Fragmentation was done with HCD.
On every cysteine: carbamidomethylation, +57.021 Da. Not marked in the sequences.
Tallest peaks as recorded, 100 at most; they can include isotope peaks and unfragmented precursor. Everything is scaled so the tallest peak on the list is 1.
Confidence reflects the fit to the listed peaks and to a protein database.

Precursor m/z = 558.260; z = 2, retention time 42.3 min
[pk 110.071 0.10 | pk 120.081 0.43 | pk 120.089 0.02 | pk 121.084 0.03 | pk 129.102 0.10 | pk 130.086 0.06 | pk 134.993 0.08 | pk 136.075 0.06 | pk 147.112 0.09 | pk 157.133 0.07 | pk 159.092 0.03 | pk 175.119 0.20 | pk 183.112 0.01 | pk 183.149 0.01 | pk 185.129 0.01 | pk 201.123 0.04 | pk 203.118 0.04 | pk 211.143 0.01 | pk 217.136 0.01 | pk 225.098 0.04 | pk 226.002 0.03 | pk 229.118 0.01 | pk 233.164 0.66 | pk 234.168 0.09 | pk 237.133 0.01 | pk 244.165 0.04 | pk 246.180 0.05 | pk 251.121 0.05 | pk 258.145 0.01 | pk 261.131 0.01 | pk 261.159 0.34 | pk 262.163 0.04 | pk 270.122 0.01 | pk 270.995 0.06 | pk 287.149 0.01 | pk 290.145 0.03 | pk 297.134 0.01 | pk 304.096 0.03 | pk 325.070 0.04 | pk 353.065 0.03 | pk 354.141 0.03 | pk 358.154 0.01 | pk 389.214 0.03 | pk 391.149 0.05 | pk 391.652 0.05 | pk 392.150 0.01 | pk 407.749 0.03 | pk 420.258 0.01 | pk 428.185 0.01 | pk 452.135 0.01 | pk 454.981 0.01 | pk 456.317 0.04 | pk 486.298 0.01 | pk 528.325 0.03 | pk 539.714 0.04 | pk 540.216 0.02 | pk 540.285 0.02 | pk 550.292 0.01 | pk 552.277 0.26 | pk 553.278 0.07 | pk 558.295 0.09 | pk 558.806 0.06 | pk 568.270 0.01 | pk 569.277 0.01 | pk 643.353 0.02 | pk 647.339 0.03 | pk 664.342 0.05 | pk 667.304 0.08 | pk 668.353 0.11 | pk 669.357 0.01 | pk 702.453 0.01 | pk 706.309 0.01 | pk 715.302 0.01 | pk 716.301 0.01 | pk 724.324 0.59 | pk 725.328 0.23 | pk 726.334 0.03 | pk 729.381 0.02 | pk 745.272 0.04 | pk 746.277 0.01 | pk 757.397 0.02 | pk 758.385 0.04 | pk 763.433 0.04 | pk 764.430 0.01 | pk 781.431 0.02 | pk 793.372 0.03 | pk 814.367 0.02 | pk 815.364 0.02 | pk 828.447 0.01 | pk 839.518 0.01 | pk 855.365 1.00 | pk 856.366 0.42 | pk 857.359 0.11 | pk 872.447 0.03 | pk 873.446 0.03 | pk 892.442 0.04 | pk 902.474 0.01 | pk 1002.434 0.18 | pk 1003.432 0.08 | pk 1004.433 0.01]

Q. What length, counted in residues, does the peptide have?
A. 9 residues in total.

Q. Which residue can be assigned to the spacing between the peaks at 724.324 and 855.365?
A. The gap amounts to 131.041; the matching residue is methionine (M) at residue mass 131.040.

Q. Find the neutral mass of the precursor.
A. 1114.505 Da, which is the difference m/z − 1.00728 multiplied by 2.

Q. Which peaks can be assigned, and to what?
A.
y1 175.12
y2 290.15
y3 389.21
y4 552.28
y5 667.30
y6 724.32
y7 855.37
y7 2+ 428.19
y8 1002.43
b2 261.16
y6-H2O 706.31
a2 233.16
internal MGD 304.10
immonium F 120.08
immonium Y 136.08
immonium F 13C 121.08
a2 13C 234.17
b2 13C 262.16
y4 13C 553.28
y6 13C 725.33
y6 13C2 726.33
y7 13C 856.37
y8 13C 1003.43
y8 13C2 1004.43

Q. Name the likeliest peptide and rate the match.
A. LFMGDYVDR
Estimated confidence: 0.99